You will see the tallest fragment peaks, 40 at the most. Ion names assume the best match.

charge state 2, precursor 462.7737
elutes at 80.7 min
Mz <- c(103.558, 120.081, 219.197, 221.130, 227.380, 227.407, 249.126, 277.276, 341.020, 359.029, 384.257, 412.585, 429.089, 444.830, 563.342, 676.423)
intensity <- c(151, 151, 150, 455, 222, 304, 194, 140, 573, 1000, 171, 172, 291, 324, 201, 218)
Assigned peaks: imm F = 120.081; a2 = 221.130; b2 = 249.126; y5 = 563.342; y6 = 676.423
First choice: TFITTLTK
Match confidence: strong, 90%
Calculated mass: 923.5328 Da | Mass error: +0.1 ppm | Share of listed intensity explained: 26% | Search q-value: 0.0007 | Taxon: Streptococcus pneumoniae | Neutral mass: 923.533 Da

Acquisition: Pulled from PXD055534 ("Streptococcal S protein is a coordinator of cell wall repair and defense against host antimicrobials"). The sample material stems from Streptococcus pneumoniae D39. Sample details: strain: D39; material: cell lysate; medium: C+Y medium; time: exponential phase (OD600 0.2); extract: GFP-Trap pull-down. Peptides were generated by digestion with trypsin. The mass spectrometer used for acquisition was Orbitrap Exploris 480.